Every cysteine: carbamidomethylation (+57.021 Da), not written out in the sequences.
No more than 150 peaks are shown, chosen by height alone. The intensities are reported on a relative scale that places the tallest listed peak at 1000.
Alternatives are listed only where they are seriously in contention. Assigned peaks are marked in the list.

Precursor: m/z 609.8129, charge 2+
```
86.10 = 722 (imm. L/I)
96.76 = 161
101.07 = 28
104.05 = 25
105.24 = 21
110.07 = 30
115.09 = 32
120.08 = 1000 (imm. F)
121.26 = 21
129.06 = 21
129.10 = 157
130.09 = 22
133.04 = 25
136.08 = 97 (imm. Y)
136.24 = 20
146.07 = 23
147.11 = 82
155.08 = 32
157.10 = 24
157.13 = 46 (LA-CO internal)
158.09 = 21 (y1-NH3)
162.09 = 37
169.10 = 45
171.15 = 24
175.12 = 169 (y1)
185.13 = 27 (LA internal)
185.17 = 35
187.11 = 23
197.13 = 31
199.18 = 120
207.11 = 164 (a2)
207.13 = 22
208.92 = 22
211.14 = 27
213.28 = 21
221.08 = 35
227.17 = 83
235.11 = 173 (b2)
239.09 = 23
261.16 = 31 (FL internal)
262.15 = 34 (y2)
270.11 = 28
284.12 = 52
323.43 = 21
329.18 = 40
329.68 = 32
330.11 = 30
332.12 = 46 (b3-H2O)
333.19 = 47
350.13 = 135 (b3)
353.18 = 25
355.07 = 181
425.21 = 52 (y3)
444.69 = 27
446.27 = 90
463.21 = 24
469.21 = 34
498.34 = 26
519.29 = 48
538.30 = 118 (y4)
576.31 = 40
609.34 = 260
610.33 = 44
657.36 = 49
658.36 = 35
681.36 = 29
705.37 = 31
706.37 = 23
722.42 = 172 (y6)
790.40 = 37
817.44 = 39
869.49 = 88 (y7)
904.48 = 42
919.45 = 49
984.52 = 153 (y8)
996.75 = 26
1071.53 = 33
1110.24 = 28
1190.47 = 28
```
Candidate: FSDFLALYSR, high
Chemical formula: C58H83N13O16; Theoretical neutral mass: 1217.6081 Da; Precursor mass error: +2.6 ppm; Explained intensity: 54%; Bond coverage: 7 of 9; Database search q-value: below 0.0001

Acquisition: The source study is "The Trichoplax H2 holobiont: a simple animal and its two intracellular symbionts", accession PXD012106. The origin of the sample is Trichoplax sp. H2. Recorded for this sample: material: whole animals. Protease: trypsin. Instrument used: Q Exactive. Fragmentation used: HCD.